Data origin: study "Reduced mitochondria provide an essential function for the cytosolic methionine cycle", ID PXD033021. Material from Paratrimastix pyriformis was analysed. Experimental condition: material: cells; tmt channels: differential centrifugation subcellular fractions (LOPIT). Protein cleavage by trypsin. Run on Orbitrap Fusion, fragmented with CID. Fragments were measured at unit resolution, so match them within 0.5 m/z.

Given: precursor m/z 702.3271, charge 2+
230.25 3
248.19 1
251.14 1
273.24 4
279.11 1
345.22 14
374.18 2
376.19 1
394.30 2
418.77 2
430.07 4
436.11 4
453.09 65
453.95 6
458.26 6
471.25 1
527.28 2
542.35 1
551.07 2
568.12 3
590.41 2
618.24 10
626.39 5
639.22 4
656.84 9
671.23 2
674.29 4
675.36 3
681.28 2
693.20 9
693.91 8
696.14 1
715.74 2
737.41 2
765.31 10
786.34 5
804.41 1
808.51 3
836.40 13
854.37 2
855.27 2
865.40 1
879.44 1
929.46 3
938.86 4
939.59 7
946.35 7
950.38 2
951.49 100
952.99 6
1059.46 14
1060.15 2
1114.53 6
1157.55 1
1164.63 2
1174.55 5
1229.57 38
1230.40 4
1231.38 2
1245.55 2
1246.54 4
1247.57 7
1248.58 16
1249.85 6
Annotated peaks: 453.09 [y3] | 639.22 [y5] | 786.34 [y6] | 946.35 [y7] | 1059.46 [y8] | 345.22 [b1] | 458.26 [b2] | 618.24 [b3] | 765.31 [b4] | 836.40 [b5] | 951.49 [b6] | 1114.53 [b7] | 1229.57 [b8] | 436.11 [y3-NH3] | 590.41 [a3] | 737.41 [a4] | 808.51 [a5] | 693.20 [prec-H2O++] | 453.95 [y3 isotope] | 1230.40 [b8 isotope]
Sequence: [TMT6plex]-DLC[Carbamidomethyl]FADYDR (secure, 99%)
Elemental formula: C58[13C]4H91N14[15N]O20S | Monoisotopic mass: 1402.6390 Da | Error: +0.5 ppm | Cleavages seen: 8 of 8 | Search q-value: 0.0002 | From protein: Acetyl-CoA synthetase (PAPYR_6378, A0ABQ8UIG0) | Order not fixed by the main ion series: none